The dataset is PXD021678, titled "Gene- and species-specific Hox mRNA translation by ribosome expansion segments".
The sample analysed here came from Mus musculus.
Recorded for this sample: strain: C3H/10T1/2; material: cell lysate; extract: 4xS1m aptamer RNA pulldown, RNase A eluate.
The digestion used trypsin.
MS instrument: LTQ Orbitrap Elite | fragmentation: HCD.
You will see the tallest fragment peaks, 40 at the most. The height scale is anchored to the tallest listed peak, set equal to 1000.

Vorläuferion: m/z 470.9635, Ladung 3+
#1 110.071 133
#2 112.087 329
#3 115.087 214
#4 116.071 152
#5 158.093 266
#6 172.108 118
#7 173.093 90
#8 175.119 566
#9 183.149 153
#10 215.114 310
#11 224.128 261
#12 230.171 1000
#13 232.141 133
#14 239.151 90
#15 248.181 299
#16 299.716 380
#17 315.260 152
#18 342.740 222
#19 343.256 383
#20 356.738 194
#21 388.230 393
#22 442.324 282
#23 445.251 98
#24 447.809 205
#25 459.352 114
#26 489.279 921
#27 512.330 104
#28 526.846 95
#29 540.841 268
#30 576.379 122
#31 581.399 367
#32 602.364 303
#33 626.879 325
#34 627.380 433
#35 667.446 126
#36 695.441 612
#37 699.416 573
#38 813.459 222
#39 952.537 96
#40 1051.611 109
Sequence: [TMT6plex]-IVRNPLTGVGR (0.99)
Elemental formula: C59[13C]4H112N19[15N]O16
Calculated monoisotopic mass: 1409.8670 Da
Precursor error: +1.2 ppm
Protein: RNA-binding protein 34 (Rbm34, Q8C5L7)
Location: 322-332
Taxon: Mus musculus
Order taken from the database: none
Matched peaks:
#1 110.071 133 "none"
#2 112.087 329 "imm. R-NH3"
#3 115.087 214 "none"
#4 116.071 152 "none"
#5 158.093 266 "y1-NH3"
#6 172.108 118 "none"
#7 173.093 90 "none"
#8 175.119 566 "y1"
#9 183.149 153 "none"
#10 215.114 310 "y2-NH3"
#11 224.128 261 "none"
#12 230.171 1000 "tag ion"
#13 232.141 133 "y2"
#14 239.151 90 "none"
#15 248.181 299 "none"
#16 299.716 380 "b3^2"
#17 315.260 152 "a1"
#18 342.740 222 "none"
#19 343.256 383 "b1"
#20 356.738 194 "b4^2"
#21 388.230 393 "y4"
#22 442.324 282 "b2"
#23 445.251 98 "none"
#24 447.809 205 "none"
#25 459.352 114 "none"
#26 489.279 921 "y5"
#27 512.330 104 "b7^2"
#28 526.846 95 "none"
#29 540.841 268 "b8^2"
#30 576.379 122 "none"
#31 581.399 367 "b3-NH3"
#32 602.364 303 "y6"
#33 626.879 325 "none"
#34 627.380 433 "none"
#35 667.446 126 "none"
#36 695.441 612 "b4-NH3"
#37 699.416 573 "y7"
#38 813.459 222 "y8"
#39 952.537 96 "y9-NH3"
#40 1051.611 109 "y10-NH3"